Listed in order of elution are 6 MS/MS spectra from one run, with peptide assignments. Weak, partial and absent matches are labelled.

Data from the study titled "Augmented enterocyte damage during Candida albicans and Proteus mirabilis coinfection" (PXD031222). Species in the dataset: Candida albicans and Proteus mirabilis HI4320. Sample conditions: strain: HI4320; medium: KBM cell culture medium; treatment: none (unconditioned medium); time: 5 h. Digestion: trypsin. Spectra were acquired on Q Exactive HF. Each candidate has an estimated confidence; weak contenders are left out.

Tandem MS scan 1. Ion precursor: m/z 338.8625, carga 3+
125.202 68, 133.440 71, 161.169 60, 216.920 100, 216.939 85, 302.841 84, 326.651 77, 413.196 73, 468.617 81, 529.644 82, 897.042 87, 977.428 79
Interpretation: no reliable match
Observed mass: 1013.566 Da

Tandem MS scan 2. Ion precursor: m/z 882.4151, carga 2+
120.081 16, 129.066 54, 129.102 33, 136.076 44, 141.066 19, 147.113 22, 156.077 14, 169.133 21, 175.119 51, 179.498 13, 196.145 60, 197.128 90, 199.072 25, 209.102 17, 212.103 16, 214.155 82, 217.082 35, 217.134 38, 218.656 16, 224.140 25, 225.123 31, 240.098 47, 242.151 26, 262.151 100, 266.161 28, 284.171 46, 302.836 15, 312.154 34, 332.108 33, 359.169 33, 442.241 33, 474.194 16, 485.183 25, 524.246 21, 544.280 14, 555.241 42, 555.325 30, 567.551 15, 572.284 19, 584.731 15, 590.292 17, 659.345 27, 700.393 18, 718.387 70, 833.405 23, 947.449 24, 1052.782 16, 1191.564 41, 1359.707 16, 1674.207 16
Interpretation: QLSEDPFNN[+0.9840]YLSAHK (prob. 98%)
Mass error: -0.3 ppm
Bonds covered: 7 of 14
Observed mass: 1762.816 Da
Order not shown by the fragments: Q1-L2, S3-F7, N8-N9, S12-A13
Assignments:
| m/z | ion |
|---|---|
| 214.155 | a2 |
| 718.387 | y6 |
| 284.171 | y2 |
| 136.076 | imm. Y |
| 555.241 | b5-H2O |
| 312.154 | b3-NH3 |
| 129.102 | y1-H2O |
| 359.169 | PFN internal |
| 332.108 | SED internal |
| 442.241 | y4 |
| 225.123 | b2-NH3 |
| 555.325 | y5 |
| 266.161 | y2-H2O |
| 242.151 | b2 |
| 224.140 | b2-H2O |
| 947.449 | y8 |
| 147.113 | y1 |
| 120.081 | imm. F |
| 474.194 | DPFN internal |

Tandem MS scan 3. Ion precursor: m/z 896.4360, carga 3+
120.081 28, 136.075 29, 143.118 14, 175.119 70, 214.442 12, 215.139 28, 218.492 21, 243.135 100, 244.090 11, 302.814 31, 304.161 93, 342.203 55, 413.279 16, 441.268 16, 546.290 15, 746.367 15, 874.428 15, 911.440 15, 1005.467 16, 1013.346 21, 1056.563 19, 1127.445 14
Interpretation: LEVVVN[+0.9840]ERREEEQAMQAEIEER (prob. 60%); LEVVVNERREEEQ[+0.9840]AMQAEIEER (prob. 25%)
Observed mass: 2686.286 Da
Assignments under the best match:
| m/z | ion |
|---|---|
| 243.135 | b2 |
| 304.161 | y2 |
| 175.119 | y1 |
| 342.203 | b3 |
| 215.139 | a2 |
| 1005.467 | y8 |
| 413.279 | a4 |
| 441.268 | b4 |
| 546.290 | y4 |
| 874.428 | y7 |
| 746.367 | y6 |

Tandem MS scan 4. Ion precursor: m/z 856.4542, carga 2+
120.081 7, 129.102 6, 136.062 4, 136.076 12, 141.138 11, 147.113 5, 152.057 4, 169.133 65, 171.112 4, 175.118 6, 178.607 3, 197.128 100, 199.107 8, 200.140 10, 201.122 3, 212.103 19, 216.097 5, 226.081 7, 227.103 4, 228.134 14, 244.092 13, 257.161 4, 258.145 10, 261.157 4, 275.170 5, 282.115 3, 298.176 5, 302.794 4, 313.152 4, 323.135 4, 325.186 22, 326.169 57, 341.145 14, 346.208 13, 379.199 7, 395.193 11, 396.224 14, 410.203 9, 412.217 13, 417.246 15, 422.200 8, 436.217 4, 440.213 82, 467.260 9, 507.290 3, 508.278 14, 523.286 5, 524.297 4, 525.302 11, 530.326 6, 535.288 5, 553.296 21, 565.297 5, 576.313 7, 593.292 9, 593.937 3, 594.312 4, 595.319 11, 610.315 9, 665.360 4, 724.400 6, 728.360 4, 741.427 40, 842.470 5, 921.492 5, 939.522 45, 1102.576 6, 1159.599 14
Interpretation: [+26.0157]-VAENIGYPTPNLAAQK (prob. 85%)
Mass error: -0.1 ppm
Bonds covered: 13 of 15
Observed mass: 1710.894 Da
Order not shown by the fragments: V1-A2, P10-N11
Assignments:
| m/z | ion |
|---|---|
| 197.128 | b2 |
| 440.213 | b4 |
| 169.133 | a2 |
| 326.169 | b3 |
| 939.522 | y9 |
| 741.427 | y7 |
| 325.186 | PNL internal |
| 553.296 | b5 |
| 212.103 | PN internal |
| 417.246 | y4 |
| 228.134 | NI internal |
| 396.224 | PNLA internal |
| 1159.599 | y11 |
| 412.217 | a4 |
| 244.092 | EN internal |
| 346.208 | y3 |
| 136.076 | imm. Y |
| 525.302 | a5 |
| 595.319 | PNLAAQ internal |
| 200.140 | NI-CO internal |
| 258.145 | y2-NH3 |
| 593.292 | b6-NH3 |
| 467.260 | PNLAA internal |
| 410.203 | PTPN internal |
| 610.315 | b6 |
| 199.107 | PT internal |
| 422.200 | b4-H2O |
| 226.081 | EN-H2O internal |
| 530.326 | y5 |
| 724.400 | y7-NH3 |
| 129.102 | y1-H2O |
| 1102.576 | y10 |
| 147.113 | y1 |
| 298.176 | a3 |
| 523.286 | PTPNL internal |
| 216.097 | EN-CO internal |
| 842.470 | y8 |
| 535.288 | b5-H2O |
| 275.170 | y2 |
| 257.161 | y2-H2O |
| 171.112 | IG internal |
| 313.152 | TPN internal |

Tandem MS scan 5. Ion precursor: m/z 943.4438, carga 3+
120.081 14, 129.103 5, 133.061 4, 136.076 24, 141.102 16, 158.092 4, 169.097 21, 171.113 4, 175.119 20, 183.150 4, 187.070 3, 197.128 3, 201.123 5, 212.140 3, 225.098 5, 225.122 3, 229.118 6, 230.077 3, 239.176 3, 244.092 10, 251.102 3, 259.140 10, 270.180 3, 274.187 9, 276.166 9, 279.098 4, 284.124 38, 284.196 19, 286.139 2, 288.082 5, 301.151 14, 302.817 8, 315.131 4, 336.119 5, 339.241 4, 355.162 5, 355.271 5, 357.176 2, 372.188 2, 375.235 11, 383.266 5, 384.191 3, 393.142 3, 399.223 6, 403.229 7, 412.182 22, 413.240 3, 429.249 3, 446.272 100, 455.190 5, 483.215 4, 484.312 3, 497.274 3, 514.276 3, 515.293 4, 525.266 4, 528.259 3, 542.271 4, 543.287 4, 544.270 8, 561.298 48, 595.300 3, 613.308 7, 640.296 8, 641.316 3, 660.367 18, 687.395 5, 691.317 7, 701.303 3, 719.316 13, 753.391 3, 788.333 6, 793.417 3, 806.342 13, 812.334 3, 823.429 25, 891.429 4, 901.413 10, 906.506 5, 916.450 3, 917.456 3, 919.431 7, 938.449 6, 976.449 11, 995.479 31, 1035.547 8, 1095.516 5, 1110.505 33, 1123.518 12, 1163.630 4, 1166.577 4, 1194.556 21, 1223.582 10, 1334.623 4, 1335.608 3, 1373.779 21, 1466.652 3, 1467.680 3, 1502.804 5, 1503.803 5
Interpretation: YDGFVHSIGFAPADQLDGDYVN[+0.9840]AVTR (prob. 99%)
Mass error: +0.2 ppm
Bonds covered: 19 of 25
Observed mass: 2827.310 Da
Order not shown by the fragments: Y1-D2, F4-H6, P12-Q15
Assignments:
| m/z | ion |
|---|---|
| 446.272 | y4 |
| 561.298 | y5 |
| 284.124 | PAD internal |
| 1110.505 | y10 |
| 995.479 | y9 |
| 823.429 | y7 |
| 136.076 | imm. Y |
| 412.182 | PADQ internal |
| 1194.556 | b11 |
| 169.097 | AP internal |
| 175.119 | y1 |
| 660.367 | y6 |
| 141.102 | AP-CO internal |
| 120.081 | imm. F |
| 806.342 | b7 |
| 719.316 | b6 |
| 1123.518 | b10 |
| 375.235 | y3 |
| 976.449 | b9 |
| 244.092 | DQ internal |
| 1223.582 | y11 |
| 901.413 | b8-H2O |
| 259.140 | y2-NH3 |
| 276.166 | y2 |
| 544.270 | y5-NH3 |
| 640.296 | PADQLD internal |
| 919.431 | b8 |
| 691.317 | a6 |
| 938.449 | y8 |
| 229.118 | LD internal |
| 788.333 | b7-H2O |
| 336.119 | b3 |
| 288.082 | DGD internal |
| 225.098 | HS internal |
| 355.162 | APAD internal |
| 201.123 | SI internal |
| 171.113 | IG internal |
| 1334.623 | y12-NH3 |
| 279.098 | b2 |
| 891.429 | a8 |
| 315.131 | ADQ internal |
| 158.092 | y1-NH3 |
| 525.266 | PADQL internal |
| 543.287 | y5-H2O |
| 429.249 | y4-NH3 |
| 251.102 | a2 |
| 701.303 | b6-H2O |
| 187.070 | AD internal |
| 286.139 | LDG internal |
| 357.176 | DQL internal |

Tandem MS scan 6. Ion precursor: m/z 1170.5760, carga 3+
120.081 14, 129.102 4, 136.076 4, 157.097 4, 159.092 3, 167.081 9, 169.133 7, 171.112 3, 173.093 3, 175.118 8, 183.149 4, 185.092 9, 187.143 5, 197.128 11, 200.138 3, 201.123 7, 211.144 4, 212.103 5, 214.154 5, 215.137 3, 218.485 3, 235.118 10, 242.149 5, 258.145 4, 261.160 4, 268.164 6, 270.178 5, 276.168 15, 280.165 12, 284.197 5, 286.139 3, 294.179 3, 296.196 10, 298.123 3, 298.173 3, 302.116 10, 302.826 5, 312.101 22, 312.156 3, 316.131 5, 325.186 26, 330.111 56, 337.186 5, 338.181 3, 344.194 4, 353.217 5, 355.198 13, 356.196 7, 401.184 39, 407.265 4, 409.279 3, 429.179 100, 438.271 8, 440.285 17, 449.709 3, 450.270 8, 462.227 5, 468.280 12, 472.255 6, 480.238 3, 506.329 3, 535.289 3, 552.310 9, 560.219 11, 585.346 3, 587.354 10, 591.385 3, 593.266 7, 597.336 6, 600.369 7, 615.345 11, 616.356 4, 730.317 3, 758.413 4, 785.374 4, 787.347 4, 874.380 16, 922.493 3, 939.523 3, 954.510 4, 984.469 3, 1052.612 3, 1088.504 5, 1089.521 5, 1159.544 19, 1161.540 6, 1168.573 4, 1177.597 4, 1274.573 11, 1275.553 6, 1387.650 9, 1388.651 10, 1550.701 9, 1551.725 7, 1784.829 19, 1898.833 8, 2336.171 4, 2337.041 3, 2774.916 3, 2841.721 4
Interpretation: C[+39.9949]SVVMPSLGLFPVQINPHYIDATISGHMGETR (prob. 70%)
Observed mass: 3508.706 Da
Assignments:
| m/z | ion |
|---|---|
| 429.179 | b4 |
| 330.111 | b3 |
| 401.184 | a4 |
| 325.186 | PVQ internal |
| 312.101 | b3-H2O |
| 1784.829 | y16 |
| 1159.544 | y11 |
| 874.380 | y8 |
| 276.168 | y2 |
| 120.081 | imm. F |
| 355.198 | PSLG internal |
| 468.280 | PSLGL internal |
| 280.165 | PSL-H2O internal |
| 615.345 | PSLGLF internal |
| 197.128 | PV internal |
| 560.219 | b5 |
| 1274.573 | y12 |
| 1388.651 | y13 isotope |
| 302.116 | a3 |
| 235.118 | PH internal |
| 185.092 | PS internal |
| 1550.701 | y14 |
| 552.310 | PVQIN internal |
| 167.081 | PS-H2O internal |
| 1387.650 | y13 |
| 438.271 | PVQI internal |
| 175.118 | y1 |
| 201.123 | SL internal |
| 169.133 | PV-CO internal |
| 593.266 | y5 |
| 472.255 | FPVQ internal |
| 284.197 | LGL internal |
| 462.227 | y4 |
| 187.143 | TI-CO internal |
| 242.149 | QI internal |
| 1088.504 | y10 |
| 214.154 | QI-CO internal |
| 316.131 | MPS internal |
| 212.103 | NP internal |
| 136.076 | imm. Y |
| 2336.171 | y21 |
| 787.347 | y7 |
| 261.160 | LF internal |
| 157.097 | PS-CO internal |
| 1168.573 | y21²⁺ |
| 344.194 | FPV internal |
| 258.145 | SLG internal |
| 730.317 | y6 |
| 298.173 | PSL internal |
| 298.123 | MPS-H2O internal |
| 215.137 | TI internal |
| 171.112 | LG internal |